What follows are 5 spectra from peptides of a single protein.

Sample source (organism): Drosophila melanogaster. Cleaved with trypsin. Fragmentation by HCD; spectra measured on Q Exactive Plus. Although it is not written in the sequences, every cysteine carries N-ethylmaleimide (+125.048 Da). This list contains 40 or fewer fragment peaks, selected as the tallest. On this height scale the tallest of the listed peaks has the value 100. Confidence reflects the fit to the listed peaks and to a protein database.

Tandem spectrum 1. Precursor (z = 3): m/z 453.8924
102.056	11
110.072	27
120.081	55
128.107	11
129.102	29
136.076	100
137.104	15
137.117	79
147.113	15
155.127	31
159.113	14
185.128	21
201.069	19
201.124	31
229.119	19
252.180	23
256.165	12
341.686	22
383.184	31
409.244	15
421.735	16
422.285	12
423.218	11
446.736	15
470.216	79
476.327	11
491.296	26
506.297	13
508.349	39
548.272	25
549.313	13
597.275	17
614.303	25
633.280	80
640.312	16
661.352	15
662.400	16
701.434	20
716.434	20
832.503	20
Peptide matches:
* TK[+8.0142]FDNLYSCK[+8.0142] 0.99
Peaks accounted for:
102.056	11	unknown
110.072	27	unknown
120.081	55	F immonium
128.107	11	unknown
129.102	29	unknown
136.076	100	Y immonium
137.104	15	unknown
137.117	79	y1-H2O
147.113	15	unknown
155.127	31	y1
159.113	14	unknown
185.128	21	unknown
201.069	19	unknown
201.124	31	unknown
229.119	19	unknown
252.180	23	unknown
256.165	12	unknown
341.686	22	unknown
383.184	31	y2
409.244	15	unknown
421.735	16	unknown
422.285	12	unknown
423.218	11	unknown
446.736	15	unknown
470.216	79	y3
476.327	11	unknown
491.296	26	unknown
506.297	13	unknown
508.349	39	unknown
548.272	25	unknown
549.313	13	unknown
597.275	17	b5-NH3
614.303	25	b5
633.280	80	y4
640.312	16	unknown
661.352	15	unknown
662.400	16	unknown
701.434	20	unknown
716.434	20	unknown
832.503	20	unknown

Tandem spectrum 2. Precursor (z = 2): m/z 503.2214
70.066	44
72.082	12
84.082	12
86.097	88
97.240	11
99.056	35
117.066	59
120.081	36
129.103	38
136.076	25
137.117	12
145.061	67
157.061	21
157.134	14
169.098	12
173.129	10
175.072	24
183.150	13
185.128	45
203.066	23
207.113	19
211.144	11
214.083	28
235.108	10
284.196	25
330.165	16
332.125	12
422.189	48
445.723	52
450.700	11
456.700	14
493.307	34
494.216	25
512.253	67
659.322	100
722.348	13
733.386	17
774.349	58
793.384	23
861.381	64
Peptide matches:
* GSSDFCVR[+10.0083] 0.99
Peaks accounted for:
70.066	44	unknown
72.082	12	V immonium
84.082	12	unknown
86.097	88	unknown
97.240	11	unknown
99.056	35	unknown
117.066	59	a2
120.081	36	F immonium
129.103	38	unknown
136.076	25	unknown
137.117	12	unknown
145.061	67	b2
157.061	21	SS-H2O internal
157.134	14	unknown
169.098	12	unknown
173.129	10	unknown
175.072	24	SS internal
183.150	13	unknown
185.128	45	y1
203.066	23	SD internal
207.113	19	unknown
211.144	11	unknown
214.083	28	b3-H2O
235.108	10	unknown
284.196	25	y2
330.165	16	y4^2+
332.125	12	unknown
422.189	48	y6-H2O^2+
445.723	52	unknown
450.700	11	unknown
456.700	14	unknown
493.307	34	unknown
494.216	25	p-H2O^2+
512.253	67	y3
659.322	100	y4
722.348	13	unknown
733.386	17	unknown
774.349	58	y5
793.384	23	unknown
861.381	64	y6

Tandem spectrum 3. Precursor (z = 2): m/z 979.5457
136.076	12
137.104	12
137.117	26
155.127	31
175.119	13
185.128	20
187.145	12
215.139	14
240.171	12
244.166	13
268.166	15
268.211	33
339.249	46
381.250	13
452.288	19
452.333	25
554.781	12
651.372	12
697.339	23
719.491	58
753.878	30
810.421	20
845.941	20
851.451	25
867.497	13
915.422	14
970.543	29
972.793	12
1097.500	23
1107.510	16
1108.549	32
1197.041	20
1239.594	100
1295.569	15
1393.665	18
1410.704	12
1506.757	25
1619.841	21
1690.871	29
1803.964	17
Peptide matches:
* R[+10.0083]EIEIAEQEMPGIIALK[+8.0142] 0.99
Peaks accounted for:
136.076	12	unknown
137.104	12	unknown
137.117	26	y1-H2O
155.127	31	y1
175.119	13	unknown
185.128	20	IA internal
187.145	12	unknown
215.139	14	unknown
240.171	12	unknown
244.166	13	unknown
268.166	15	a2
268.211	33	y2
339.249	46	y3
381.250	13	a3
452.288	19	PGIIA internal
452.333	25	y4
554.781	12	b9^2+
651.372	12	b5
697.339	23	b12^2+
719.491	58	y7
753.878	30	b13^2+
810.421	20	b14^2+
845.941	20	b15^2+
851.451	25	b7
867.497	13	unknown
915.422	14	unknown
970.543	29	p-H2O^2+
972.793	12	unknown
1097.500	23	unknown
1107.510	16	unknown
1108.549	32	b9
1197.041	20	unknown
1239.594	100	b10
1295.569	15	unknown
1393.665	18	b12
1410.704	12	unknown
1506.757	25	b13
1619.841	21	b14
1690.871	29	b15
1803.964	17	b16

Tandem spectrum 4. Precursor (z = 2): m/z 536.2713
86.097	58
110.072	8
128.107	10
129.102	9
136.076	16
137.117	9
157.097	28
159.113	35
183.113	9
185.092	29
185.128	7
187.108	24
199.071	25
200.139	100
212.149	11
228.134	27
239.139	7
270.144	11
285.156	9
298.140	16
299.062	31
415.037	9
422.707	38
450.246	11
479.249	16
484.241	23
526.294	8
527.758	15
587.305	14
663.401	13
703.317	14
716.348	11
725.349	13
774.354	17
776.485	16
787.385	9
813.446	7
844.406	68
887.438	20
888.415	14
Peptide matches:
* NIGAQ[+0.9840]HAFGR 0.99
Peaks accounted for:
86.097	58	L/I immonium
110.072	8	H immonium
128.107	10	unknown
129.102	9	unknown
136.076	16	unknown
137.117	9	unknown
157.097	28	unknown
159.113	35	unknown
183.113	9	unknown
185.092	29	unknown
185.128	7	unknown
187.108	24	unknown
199.071	25	unknown
200.139	100	a2
212.149	11	unknown
228.134	27	b2
239.139	7	unknown
270.144	11	unknown
285.156	9	b3
298.140	16	unknown
299.062	31	unknown
415.037	9	unknown
422.707	38	y8^2+
450.246	11	y4
479.249	16	y9^2+
484.241	23	unknown
526.294	8	unknown
527.758	15	p-NH3^2+
587.305	14	y5
663.401	13	unknown
703.317	14	unknown
716.348	11	y6
725.349	13	unknown
774.354	17	unknown
776.485	16	unknown
787.385	9	y7
813.446	7	unknown
844.406	68	y8
887.438	20	unknown
888.415	14	unknown

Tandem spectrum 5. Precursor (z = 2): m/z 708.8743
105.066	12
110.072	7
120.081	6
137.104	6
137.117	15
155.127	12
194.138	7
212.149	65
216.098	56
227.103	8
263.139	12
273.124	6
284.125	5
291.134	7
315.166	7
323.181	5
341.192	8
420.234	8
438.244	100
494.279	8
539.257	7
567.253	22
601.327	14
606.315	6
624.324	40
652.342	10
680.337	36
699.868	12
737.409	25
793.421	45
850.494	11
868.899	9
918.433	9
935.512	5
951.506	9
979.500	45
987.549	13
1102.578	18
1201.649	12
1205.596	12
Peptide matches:
* SQVDHIIWPEGK[+8.0142] 0.99
Peaks accounted for:
105.066	12	unknown
110.072	7	H immonium
120.081	6	unknown
137.104	6	unknown
137.117	15	y1-H2O
155.127	12	y1
194.138	7	y2-H2O
212.149	65	y2
216.098	56	b2
227.103	8	PE internal
263.139	12	unknown
273.124	6	unknown
284.125	5	PEG internal
291.134	7	unknown
315.166	7	b3
323.181	5	y3-H2O
341.192	8	y3
420.234	8	y4-H2O
438.244	100	y4
494.279	8	y8^2+
539.257	7	a5
567.253	22	b5
601.327	14	y10^2+
606.315	6	y5-H2O
624.324	40	y5
652.342	10	a6
680.337	36	b6
699.868	12	p-H2O^2+
737.409	25	y6
793.421	45	b7
850.494	11	y7
868.899	9	unknown
918.433	9	unknown
935.512	5	unknown
951.506	9	a8
979.500	45	b8
987.549	13	y8
1102.578	18	y9
1201.649	12	y10
1205.596	12	b10

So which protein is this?
Adenosylhomocysteinase-like 1 (AhcyL1, Q9VZX9).

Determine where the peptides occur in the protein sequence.
GSSDFCVR (91-98), NIGAQHAFGR (99-108), REIEIAEQEMPGIIALK (109-125), TKFDNLYSCK (276-285), SQVDHIIWPEGK (412-423).

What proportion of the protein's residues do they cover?
The protein has 521 residues and they cover 57 of them (11%).